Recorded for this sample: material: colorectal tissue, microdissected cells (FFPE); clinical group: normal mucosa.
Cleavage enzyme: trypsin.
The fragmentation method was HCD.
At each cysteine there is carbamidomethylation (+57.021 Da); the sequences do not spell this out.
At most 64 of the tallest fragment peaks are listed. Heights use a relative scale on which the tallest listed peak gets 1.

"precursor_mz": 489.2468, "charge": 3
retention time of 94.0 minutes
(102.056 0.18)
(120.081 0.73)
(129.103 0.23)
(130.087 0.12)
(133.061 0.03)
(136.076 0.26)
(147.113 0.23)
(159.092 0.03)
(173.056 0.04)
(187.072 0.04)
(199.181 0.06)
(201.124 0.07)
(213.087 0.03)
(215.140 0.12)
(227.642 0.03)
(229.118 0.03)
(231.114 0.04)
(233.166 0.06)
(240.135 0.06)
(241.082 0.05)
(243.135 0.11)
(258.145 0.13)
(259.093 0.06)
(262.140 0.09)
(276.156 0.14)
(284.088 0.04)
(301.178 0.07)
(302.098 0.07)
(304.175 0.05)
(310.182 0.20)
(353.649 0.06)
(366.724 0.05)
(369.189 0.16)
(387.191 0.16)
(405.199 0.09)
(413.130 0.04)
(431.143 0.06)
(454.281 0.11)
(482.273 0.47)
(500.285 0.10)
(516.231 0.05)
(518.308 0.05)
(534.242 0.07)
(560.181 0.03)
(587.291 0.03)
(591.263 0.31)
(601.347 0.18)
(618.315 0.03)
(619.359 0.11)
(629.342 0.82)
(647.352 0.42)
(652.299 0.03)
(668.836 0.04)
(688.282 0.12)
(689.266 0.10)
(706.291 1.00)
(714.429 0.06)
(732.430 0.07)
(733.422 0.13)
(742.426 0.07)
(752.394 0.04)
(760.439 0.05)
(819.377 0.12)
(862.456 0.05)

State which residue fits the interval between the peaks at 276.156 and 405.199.
It works out to 129.043, which fits glutamate (E) (residue mass 129.043).

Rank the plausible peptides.
ETRLFLDGEEEK
Conf.: firm, 99%

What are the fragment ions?
102.056 a1; 120.081 immonium F; 129.103 y1-H2O; 130.087 y1-NH3; 147.113 y1; 173.056 int(DG); 187.072 int(GE); 201.124 int(LD-CO); 213.087 b2-H2O; 229.118 int(LD); 241.082 int(EE-H2O); 258.145 y2-H2O; 259.093 int(EE); 276.156 y2; 284.088 int(DGE-H2O); 302.098 int(DGE); 353.649 y6++; 369.189 b3-H2O; 387.191 y3-H2O; 405.199 y3; 431.143 int(DGEE); 482.273 b4-H2O; 500.285 b4; 516.231 y4-H2O; 518.308 int(TRLF); 534.242 y4; 591.263 y5; 618.315 y10++; 619.359 a5; 629.342 b5-H2O; 647.352 b5; 668.836 y11++; 688.282 y6-H2O; 689.266 y6-NH3; 706.291 y6; 742.426 b6-H2O; 760.439 b6; 819.377 y7

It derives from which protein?
L-aminoadipate-semialdehyde dehydrogenase-phosphopantetheinyl transferase (AASDHPPT, Q9NRN7), residues 215 to 226.

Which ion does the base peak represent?
At m/z 706.291: y6, corresponding to the last 6 residues (DGEEEK), charge 1+.

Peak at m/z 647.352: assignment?
You are looking at b5 at m/z 647.352, which corresponds to the first 5 residues (ETRLF), charge 1+.